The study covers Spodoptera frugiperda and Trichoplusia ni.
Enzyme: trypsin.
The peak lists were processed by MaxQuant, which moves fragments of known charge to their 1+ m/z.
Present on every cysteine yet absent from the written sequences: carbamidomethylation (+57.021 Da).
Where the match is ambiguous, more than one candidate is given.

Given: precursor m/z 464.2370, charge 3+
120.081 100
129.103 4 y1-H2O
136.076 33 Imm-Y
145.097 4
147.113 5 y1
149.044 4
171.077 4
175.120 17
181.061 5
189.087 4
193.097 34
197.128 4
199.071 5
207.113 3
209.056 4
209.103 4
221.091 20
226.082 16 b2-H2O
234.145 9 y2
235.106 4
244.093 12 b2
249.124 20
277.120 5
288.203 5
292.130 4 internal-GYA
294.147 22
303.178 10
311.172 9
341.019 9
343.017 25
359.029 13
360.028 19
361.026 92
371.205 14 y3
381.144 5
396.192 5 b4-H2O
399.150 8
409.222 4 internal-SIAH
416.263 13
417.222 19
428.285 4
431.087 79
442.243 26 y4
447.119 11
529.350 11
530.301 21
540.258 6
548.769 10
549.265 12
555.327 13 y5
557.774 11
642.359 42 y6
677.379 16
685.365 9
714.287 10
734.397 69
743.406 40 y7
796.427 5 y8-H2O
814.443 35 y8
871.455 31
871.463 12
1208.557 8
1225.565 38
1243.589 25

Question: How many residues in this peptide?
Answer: 13 residues in total.

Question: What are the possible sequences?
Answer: ENIGYATSIAHSK (prob. 0.99)